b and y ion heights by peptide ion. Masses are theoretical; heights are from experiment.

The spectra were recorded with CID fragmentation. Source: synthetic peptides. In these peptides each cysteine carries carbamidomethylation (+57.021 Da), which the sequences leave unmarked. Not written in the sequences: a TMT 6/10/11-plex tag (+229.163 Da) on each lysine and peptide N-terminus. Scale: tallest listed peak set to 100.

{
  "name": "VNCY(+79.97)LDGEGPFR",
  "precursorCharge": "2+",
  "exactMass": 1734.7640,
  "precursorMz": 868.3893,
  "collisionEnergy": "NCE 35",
  "peak_list": [[662.326, 100, "y6"], [1074.453, 90, "b6"], [476.262, 33, "y4"], [1260.517, 23, "b8"], [846.342, 11, "b4"], [1407.540, 11, "y11"], [329.239, 6, "b1"], [1317.538, 5, "b9"], [443.282, 4, "b2"], [777.353, 4, "y7"], [959.426, 4, "b5"], [1131.474, 4, "b7"], [1561.660, 4, "b11"], [1293.497, 3, "y10"], [419.240, 2, "y3"], [603.312, 2, "b3"], [605.304, 2, "y5"], [890.437, 2, "y8"], [1133.466, 2, "y9"]]
}

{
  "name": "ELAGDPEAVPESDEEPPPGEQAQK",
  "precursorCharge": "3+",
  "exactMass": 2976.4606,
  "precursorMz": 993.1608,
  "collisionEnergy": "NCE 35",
  "peak_list": [[590.830, 100, "y9++"], [1111.583, 75, "b9"], [1797.823, 39, "b15"], [1180.652, 32, "y9"], [543.334, 24, "b3"], [715.382, 10, "b5"], [1083.600, 9, "y8"], [376.276, 7, "y1"], [703.430, 7, "y4"], [1012.515, 6, "b8"], [575.371, 5, "y3"], [493.777, 4, "y7++"], [504.334, 4, "y2"], [941.478, 4, "b7"], [986.547, 4, "y7"], [820.902, 3, "y13++"], [832.473, 3, "y5"], [889.494, 3, "y6"], [1132.050, 3, "y19++"], [1309.695, 3, "y10"], [1337.679, 3, "b11"], [1019.002, 2, "y17++"], [1668.780, 2, "b14"], [1866.892, 2, "y15"], [600.355, 1, "b4"], [719.872, 1, "y11++"], [983.484, 1, "y16++"], [1539.738, 1, "b13"]]
}

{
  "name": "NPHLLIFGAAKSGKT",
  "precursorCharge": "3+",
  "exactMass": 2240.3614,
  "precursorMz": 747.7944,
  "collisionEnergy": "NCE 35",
  "peak_list": [[949.585, 100, "y14++"], [719.445, 40, "y10++"], [775.987, 36, "y11++"], [811.003, 31, "b11++"], [344.213, 29, "b1"], [621.377, 26, "y4"], [832.529, 26, "y12++"], [691.409, 24, "b4"], [662.903, 23, "y9++"], [589.369, 22, "y8++"], [578.325, 16, "b3"], [560.858, 15, "y7++"], [804.493, 15, "b5"], [1049.672, 14, "y6"], [917.577, 13, "b6"], [346.208, 12, "b4++"], [901.059, 12, "y13++"], [1177.730, 12, "y8"], [402.750, 11, "b5++"], [1324.799, 11, "y9"], [525.340, 10, "y6++"], [534.345, 10, "y3"], [561.337, 10, "b8++"], [854.519, 10, "b12++"], [978.635, 10, "y5"], [459.292, 7, "b6++"], [489.821, 7, "y5++"], [632.374, 6, "b10++"], [883.030, 6, "b13++"], [289.666, 5, "b3++"], [477.323, 5, "y2"], [596.856, 5, "b9++"], [1064.645, 5, "b7"], [1120.709, 5, "y7"], [1437.883, 5, "y10"], [441.266, 4, "b2"], [532.826, 4, "b7++"], [1121.667, 4, "b8"], [1192.704, 3, "b9"], [1550.967, 3, "y11"], [1263.741, 2, "b10"], [1664.051, 1, "y12"]]
}

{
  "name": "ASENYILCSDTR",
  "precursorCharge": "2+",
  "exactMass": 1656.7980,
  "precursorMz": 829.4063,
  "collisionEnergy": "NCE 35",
  "peak_list": [[1382.646, 100, "b10"], [276.167, 50, "y2"], [907.472, 39, "b6"], [1020.556, 27, "b7"], [794.388, 26, "b5"], [1141.531, 18, "y9"], [1357.605, 16, "y11"], [751.340, 14, "y6"], [517.282, 12, "b3"], [631.325, 12, "b4"], [864.424, 8, "y7"], [1027.488, 8, "y8"], [1180.587, 8, "b8"], [638.256, 7, "y5"], [301.207, 6, "b1"], [388.239, 4, "b2"], [1270.573, 4, "y10"], [1483.694, 4, "b11"], [1267.619, 3, "b9"], [391.194, 2, "y3"], [478.226, 2, "y4"]]
}

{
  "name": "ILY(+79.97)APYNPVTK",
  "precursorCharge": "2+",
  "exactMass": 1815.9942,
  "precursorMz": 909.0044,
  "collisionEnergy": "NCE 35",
  "peak_list": [[673.445, 100, "y4"], [1047.604, 94, "y7"], [770.405, 80, "b4"], [1144.564, 80, "b7"], [699.368, 47, "b3"], [787.488, 37, "y5"], [1118.641, 36, "y8"], [1030.521, 34, "b6"], [1474.754, 34, "y10"], [477.323, 32, "y2"], [343.254, 30, "b1"], [376.276, 27, "y1"], [456.338, 19, "b2"], [1361.670, 19, "y9"], [1340.685, 17, "b9"], [950.551, 12, "y6"], [867.458, 6, "b5"], [1441.733, 6, "b10"], [475.779, 5, "y6++"], [576.392, 4, "y3"], [681.339, 3, "y9++"], [737.881, 3, "y10++"], [1241.617, 3, "b8"], [524.305, 2, "y7++"], [559.824, 2, "y8++"]]
}

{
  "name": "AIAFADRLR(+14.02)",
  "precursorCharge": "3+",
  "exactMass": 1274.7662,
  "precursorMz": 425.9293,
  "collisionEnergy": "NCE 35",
  "peak_list": [[229.664, 100, "y3++"], [485.328, 75, "b3"], [487.785, 52, "b7++"], [488.290, 43, "y8++"], [818.461, 33, "b6"], [632.397, 31, "b4"], [189.135, 28, "y1"], [414.291, 24, "b2"], [302.219, 19, "y2"], [544.327, 17, "b8++"], [287.177, 11, "y4++"], [301.207, 10, "b1"], [458.320, 10, "y3"], [703.434, 8, "b5"], [396.230, 5, "y6++"], [431.748, 5, "y7++"], [322.696, 4, "y5++"], [573.347, 3, "y4"], [644.384, 2, "y5"]]
}

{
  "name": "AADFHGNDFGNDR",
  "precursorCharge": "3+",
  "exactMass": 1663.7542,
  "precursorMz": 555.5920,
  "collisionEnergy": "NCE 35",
  "peak_list": [[487.271, 100, "b3"], [589.752, 88, "y10++"], [894.370, 40, "y8"], [634.340, 38, "b4"], [608.279, 24, "y5"], [529.249, 19, "b8++"], [386.203, 16, "b5++"], [745.829, 11, "b12++"], [414.714, 9, "b6++"], [516.218, 9, "y9++"], [372.244, 8, "b2"], [837.349, 8, "y7"], [461.210, 7, "y4"], [723.306, 7, "y6"], [471.735, 5, "b7++"], [688.315, 5, "b11++"], [175.119, 4, "y1"], [602.783, 3, "b9++"], [631.294, 2, "b10++"], [771.399, 2, "b5"], [290.146, 1, "y2"], [301.207, 1, "b1"]]
}

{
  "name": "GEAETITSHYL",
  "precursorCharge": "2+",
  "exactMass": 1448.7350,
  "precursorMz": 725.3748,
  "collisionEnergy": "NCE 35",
  "peak_list": [[659.827, 100, "b10++"], [578.296, 64, "b9++"], [1018.525, 24, "b8"], [931.493, 16, "b7"], [830.446, 14, "b6"], [616.314, 7, "b4"], [432.224, 6, "y3"], [620.304, 6, "y5"], [519.256, 5, "y4"], [416.234, 3, "b2"], [834.436, 3, "y7"], [1155.584, 3, "b9"], [295.165, 2, "y2"], [1034.515, 2, "y9"], [487.271, 1, "b3"], [517.761, 1, "y9++"]]
}

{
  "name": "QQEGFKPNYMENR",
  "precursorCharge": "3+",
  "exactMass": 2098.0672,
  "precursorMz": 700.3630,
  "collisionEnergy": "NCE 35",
  "peak_list": [[905.964, 100, "b11++"], [588.843, 83, "b6++"], [962.985, 54, "b12++"], [742.880, 39, "y10++"], [923.404, 32, "y7"], [841.442, 27, "b10++"], [615.330, 24, "b3"], [775.922, 23, "b9++"], [289.162, 19, "y2"], [871.430, 18, "y12++"], [640.835, 16, "y8++"], [672.351, 13, "b4"], [819.420, 12, "b5"], [358.229, 8, "b1"], [486.287, 8, "b2"], [807.401, 6, "y11++"], [637.369, 4, "b7++"], [712.308, 4, "y5"], [1176.678, 4, "b6"], [418.204, 3, "y3"], [826.351, 3, "y6"], [549.245, 2, "y4"], [714.369, 2, "y9++"], [356.658, 1, "y5++"]]
}

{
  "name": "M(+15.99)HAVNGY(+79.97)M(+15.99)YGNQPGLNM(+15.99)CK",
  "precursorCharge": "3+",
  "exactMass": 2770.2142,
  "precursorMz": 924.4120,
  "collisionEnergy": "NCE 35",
  "peak_list": [[854.347, 100, "b12++"], [1064.543, 78, "y7"], [902.873, 58, "b13++"], [532.775, 51, "y7++"], [797.385, 26, "y4"], [790.317, 23, "b11++"], [855.434, 20, "b6"], [798.413, 18, "b5"], [1707.686, 16, "b12"], [683.342, 14, "y3"], [987.926, 14, "b15++"], [733.296, 12, "b10++"], [763.868, 12, "y11++"], [684.370, 11, "b4"], [536.306, 9, "y2"], [1044.947, 9, "b16++"], [376.276, 8, "y1"], [682.337, 8, "y10++"], [837.386, 8, "y12++"], [596.804, 7, "y8++"], [623.253, 7, "b8++"], [704.785, 7, "b9++"], [967.490, 6, "y6"], [1579.627, 6, "b11"], [910.469, 5, "y5"], [1198.480, 5, "b18++"], [1408.563, 5, "b9"], [585.302, 4, "b3"], [1098.464, 4, "b7"], [1192.602, 4, "y8"], [1245.500, 4, "b8"], [514.265, 3, "b2"], [549.736, 3, "b7++"], [653.826, 3, "y9++"], [931.384, 3, "b14++"], [1363.666, 3, "y10"], [377.206, 2, "b1"], [399.196, 2, "y4++"], [455.738, 2, "y5++"], [958.901, 2, "y13++"], [1118.465, 2, "b17++"], [1129.486, 2, "y17++"], [1306.645, 2, "y9"], [1465.584, 2, "b10"], [1673.765, 1, "y12"]]
}

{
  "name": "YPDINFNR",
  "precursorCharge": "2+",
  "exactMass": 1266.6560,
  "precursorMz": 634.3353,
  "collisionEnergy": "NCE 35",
  "peak_list": [[605.313, 100, "b3"], [663.357, 99, "y5"], [875.437, 61, "y7"], [393.234, 38, "b1"], [832.440, 8, "b5"], [550.273, 6, "y4"], [1093.552, 6, "b7"], [718.397, 5, "b4"], [979.509, 3, "b6"], [490.286, 2, "b2"], [778.384, 2, "y6"], [436.230, 1, "y3"]]
}

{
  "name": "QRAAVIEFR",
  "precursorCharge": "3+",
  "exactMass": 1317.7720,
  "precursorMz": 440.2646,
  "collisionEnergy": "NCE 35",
  "peak_list": [[499.303, 100, "b7++"], [322.187, 47, "y2"], [514.330, 7, "b2"], [564.314, 7, "y4"], [378.240, 6, "b5++"], [257.669, 5, "b2++"], [572.837, 5, "b8++"], [175.119, 4, "y1"], [328.706, 3, "b4++"], [451.230, 3, "y3"], [663.382, 3, "y5"], [358.229, 2, "b1"], [481.283, 2, "y8++"], [755.473, 2, "b5"], [805.457, 2, "y7"], [293.187, 1, "b3++"], [734.420, 1, "y6"]]
}

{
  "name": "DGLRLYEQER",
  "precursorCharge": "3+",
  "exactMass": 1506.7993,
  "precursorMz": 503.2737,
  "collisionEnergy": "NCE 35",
  "peak_list": [[667.351, 100, "b9++"], [582.312, 57, "y9++"], [345.197, 31, "b1"], [538.801, 28, "b7++"], [336.206, 25, "b4++"], [724.326, 23, "y5"], [432.220, 21, "y3"], [602.830, 21, "b8++"], [561.263, 19, "y4"], [837.410, 16, "y6"], [175.119, 15, "y1"], [515.303, 13, "b3"], [474.279, 10, "b6++"], [402.219, 8, "b2"], [362.667, 4, "y5++"], [392.748, 3, "b5++"], [304.162, 2, "y2"], [553.801, 2, "y8++"], [419.209, 1, "y6++"], [497.259, 1, "y7++"]]
}

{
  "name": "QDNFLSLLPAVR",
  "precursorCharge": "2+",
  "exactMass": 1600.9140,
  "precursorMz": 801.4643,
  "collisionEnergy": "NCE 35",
  "peak_list": [[1129.673, 100, "y10"], [473.256, 84, "b2"], [1160.651, 81, "b8"], [1047.567, 44, "b7"], [442.277, 39, "y4"], [755.477, 37, "y7"], [734.367, 35, "b4"], [1244.700, 34, "y11"], [847.451, 30, "b5"], [868.561, 30, "y8"], [934.483, 27, "b6"], [587.299, 25, "b3"], [358.229, 22, "b1"], [1015.630, 21, "y9"], [555.361, 18, "y5"], [668.445, 14, "y6"], [1427.810, 14, "b11"], [1328.741, 7, "b10"], [345.224, 2, "y3"], [274.187, 1, "y2"]]
}